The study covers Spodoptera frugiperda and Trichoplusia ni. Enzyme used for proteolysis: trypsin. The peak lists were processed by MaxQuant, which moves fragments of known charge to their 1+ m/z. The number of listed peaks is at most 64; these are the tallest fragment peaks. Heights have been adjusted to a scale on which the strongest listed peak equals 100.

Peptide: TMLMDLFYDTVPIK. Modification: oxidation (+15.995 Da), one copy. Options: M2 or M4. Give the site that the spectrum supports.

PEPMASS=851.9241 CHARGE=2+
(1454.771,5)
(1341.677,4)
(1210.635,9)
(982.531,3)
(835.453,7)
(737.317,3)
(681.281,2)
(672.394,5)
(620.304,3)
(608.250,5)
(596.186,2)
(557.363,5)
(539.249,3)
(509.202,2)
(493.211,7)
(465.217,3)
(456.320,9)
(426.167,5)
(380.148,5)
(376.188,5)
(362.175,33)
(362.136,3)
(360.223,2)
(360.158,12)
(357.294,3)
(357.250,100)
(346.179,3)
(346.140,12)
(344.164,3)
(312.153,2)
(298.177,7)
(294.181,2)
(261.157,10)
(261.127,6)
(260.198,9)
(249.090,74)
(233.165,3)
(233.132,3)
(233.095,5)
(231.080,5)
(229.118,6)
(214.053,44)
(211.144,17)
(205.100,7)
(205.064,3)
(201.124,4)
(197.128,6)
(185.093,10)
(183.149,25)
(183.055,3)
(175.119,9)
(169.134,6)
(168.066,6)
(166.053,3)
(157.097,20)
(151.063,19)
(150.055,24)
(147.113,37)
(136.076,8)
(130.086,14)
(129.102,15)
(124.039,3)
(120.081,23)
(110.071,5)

The peptide is TM[Oxidation]LMDLFYDTVPIK; the site is M2. The evidence from b2 at 249.090, b3 at 362.175 and y12 at 1454.771 fits M2 and not M4.

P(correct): 99%
Fragment ions: 147.113 y1 +K, 260.198 y2 +I, 357.250 y3 +P, 456.320 y4 +V, 557.363 y5 +T, 672.394 y6 +D, 835.453 y7 +Y, 982.531 y8 +F, 1210.635 y10 +DL, 1341.677 y11 +M, 1454.771 y12 +L, 249.090 b2 +TM[Oxidation], 362.175 b3 +L, 493.211 b4 +M, 608.250 b5 +D, 129.102 y1-18, 130.086 y1-17, 185.093 b2-64, 231.080 b2-18, 298.177 b3-64, 344.164 b3-18, 465.217 a4, 169.134 internal VP-28, 183.149 internal PI-28, 197.128 internal VP, 201.124 internal TV, 211.144 internal PI, 229.118 internal DL, 233.132 internal M[Oxidation]L-28, 261.127 internal M[Oxidation]L, 360.158 internal LMD, 362.136 internal YDT-18, 376.188 internal DLF, 380.148 internal YDT, 426.167 internal FYD, 539.249 internal DLFY, 120.081 imm F, 136.076 imm Y